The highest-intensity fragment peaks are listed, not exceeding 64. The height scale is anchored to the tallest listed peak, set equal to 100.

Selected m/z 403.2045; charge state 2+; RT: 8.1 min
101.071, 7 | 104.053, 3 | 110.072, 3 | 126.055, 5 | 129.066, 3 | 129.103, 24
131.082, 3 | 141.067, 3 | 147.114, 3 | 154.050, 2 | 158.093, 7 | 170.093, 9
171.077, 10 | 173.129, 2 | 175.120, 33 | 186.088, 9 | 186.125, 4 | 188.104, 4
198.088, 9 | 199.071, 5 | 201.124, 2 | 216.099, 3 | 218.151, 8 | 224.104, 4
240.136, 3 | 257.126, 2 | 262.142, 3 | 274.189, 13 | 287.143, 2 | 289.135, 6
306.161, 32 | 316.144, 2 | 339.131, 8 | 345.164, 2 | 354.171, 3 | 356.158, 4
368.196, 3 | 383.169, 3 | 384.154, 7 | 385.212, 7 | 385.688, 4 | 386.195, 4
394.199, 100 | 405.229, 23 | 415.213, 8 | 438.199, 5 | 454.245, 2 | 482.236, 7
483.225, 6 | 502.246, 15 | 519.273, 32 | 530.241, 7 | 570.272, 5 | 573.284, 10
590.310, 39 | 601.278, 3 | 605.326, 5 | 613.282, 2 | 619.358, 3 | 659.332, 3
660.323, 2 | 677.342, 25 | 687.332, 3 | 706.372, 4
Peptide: QSANVMR - 99%
Modified residues: none
Elemental formula: C31H56N12O11S
Precursor error: +4.0 ppm
Cleavages seen: 6 of 6
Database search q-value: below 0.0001
Protein match: Tryptophan synthase beta chain (trpB-2, Q72EU8)
Location: 139-145
Species: Nitratidesulfovibrio vulgaris
Measured neutral mass: 804.394 Da
Residues whose order the peaks leave open: none
Interpreted peaks:
- precursor-H2O 2+, 394.199
- y5, 590.310
- y1, 175.120
- y2, 306.161
- y4, 519.273
- y6, 677.342
- y3, 405.229
- y4-NH3, 502.246
- y5-NH3, 573.284
- internal-AN, 186.088
- b2-H2O, 198.088
- b4-NH3, 384.154
- y1-NH3, 158.093
- a1, 101.071
- b5-H2O, 482.236
- y2-NH3, 289.135
- b5-NH3, 483.225
- b2-NH3, 199.071
- a2, 188.104
- y6-H2O, 659.332
- b4-H2O, 383.169
- imm. M, 104.053
- b2, 216.099
- b6-H2O, 613.282
- y5-NH3 2+, 287.143

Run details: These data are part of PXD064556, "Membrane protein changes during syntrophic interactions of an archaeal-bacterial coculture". Species in the dataset: Nitratidesulfovibrio vulgaris str. Hildenborough and Methanococcus maripaludis S2. Sample conditions: material: whole cells; medium: CCMA medium, anaerobic, 37 °C; time: stationary phase. The protein sample was treated with trypsin for digestion. Measured on Orbitrap Exploris 480 (HCD).